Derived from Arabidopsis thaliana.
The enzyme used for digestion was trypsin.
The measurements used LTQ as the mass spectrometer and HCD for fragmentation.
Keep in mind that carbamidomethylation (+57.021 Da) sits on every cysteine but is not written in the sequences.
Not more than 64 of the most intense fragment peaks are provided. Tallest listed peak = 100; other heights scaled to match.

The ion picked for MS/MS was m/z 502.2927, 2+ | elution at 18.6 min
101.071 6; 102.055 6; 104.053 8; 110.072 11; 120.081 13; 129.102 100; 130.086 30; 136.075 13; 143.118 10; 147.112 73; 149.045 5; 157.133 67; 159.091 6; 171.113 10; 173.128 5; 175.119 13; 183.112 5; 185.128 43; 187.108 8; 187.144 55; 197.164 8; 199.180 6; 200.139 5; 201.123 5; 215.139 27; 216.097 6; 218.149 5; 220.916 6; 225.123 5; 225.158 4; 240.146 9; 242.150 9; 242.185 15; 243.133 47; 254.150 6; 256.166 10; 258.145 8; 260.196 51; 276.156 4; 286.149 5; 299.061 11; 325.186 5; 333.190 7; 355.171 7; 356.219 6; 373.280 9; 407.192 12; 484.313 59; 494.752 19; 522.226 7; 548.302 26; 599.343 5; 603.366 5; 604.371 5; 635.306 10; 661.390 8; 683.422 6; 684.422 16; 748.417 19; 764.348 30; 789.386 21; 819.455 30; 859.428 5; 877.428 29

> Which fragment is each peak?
{"y1-H2O": 129.102, "y1-NH3": 130.086, "y1": 147.112, "a2": 157.133, "b2": 185.128, "y2-H2O": 200.139, "y2-NH3": 201.123, "y2": 218.149, "b3": 256.166, "int SIG": 258.145, "b4-H2O": 325.186, "y6": 548.302, "y7": 661.390, "y8": 748.417, "y9": 819.455}

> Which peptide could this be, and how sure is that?
ALASIGSSVAK (99%)

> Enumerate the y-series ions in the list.
y1, y2, y6, y7, y8 and y9.

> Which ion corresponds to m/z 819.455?
The peak at m/z 819.455 comes from y9, that is, the last 9 residues (ASIGSSVAK), charge 1+.

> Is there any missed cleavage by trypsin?
No missed sites.